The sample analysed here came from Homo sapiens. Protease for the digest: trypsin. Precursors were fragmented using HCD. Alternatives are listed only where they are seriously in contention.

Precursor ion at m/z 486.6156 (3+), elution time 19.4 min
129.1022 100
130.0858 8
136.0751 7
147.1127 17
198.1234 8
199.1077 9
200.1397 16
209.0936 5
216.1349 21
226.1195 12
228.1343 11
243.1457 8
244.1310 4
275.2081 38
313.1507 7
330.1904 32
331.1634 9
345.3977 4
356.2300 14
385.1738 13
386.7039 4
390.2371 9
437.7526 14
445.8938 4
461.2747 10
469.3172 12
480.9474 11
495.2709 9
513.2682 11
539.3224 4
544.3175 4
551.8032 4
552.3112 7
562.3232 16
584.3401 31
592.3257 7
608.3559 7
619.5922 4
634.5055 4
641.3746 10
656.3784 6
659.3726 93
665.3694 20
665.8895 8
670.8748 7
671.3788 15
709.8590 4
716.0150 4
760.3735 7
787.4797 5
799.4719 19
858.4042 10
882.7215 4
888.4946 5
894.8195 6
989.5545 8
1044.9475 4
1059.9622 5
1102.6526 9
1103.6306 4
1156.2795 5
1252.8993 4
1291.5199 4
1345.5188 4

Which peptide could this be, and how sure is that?
KNILDSKPTAN[Deamidated]KK
Reliability: confident, 99%

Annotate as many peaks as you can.
129.1022 is y1-H2O+ | 130.0858 is y1-NH3+ | 147.1127 is y1+ | 198.1234 is int SK-H2O | 199.1077 is int PT | 200.1397 is int NI-CO | 216.1349 is int SK | 226.1195 is b2-NH3+ | 228.1343 is int NI | 243.1457 is b2+ | 244.1310 is int N[Deamidated]K | 275.2081 is y2+ | 313.1507 is int DSK-H2O | 330.1904 is y6++ | 331.1634 is int DSK | 356.2300 is b3+ | 385.1738 is int PTAN[Deamidated] | 390.2371 is y3+ | 437.7526 is y8++ | 461.2747 is y4+ | 469.3172 is b4+ | 480.9474 is precursor-NH3+++ | 495.2709 is y9++ | 513.2682 is int PTAN[Deamidated]K | 544.3175 is y5-H2O+ | 551.8032 is y10++ | 562.3232 is y5+ | 584.3401 is b5+ | 592.3257 is b11++ | 608.3559 is y11++ | 641.3746 is y6-H2O+ | 656.3784 is b12++ | 659.3726 is y6+ | 665.3694 is y12++ | 671.3788 is b6+ | 787.4797 is y7+ | 799.4719 is b7+

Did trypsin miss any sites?
2 (after K1 and K12).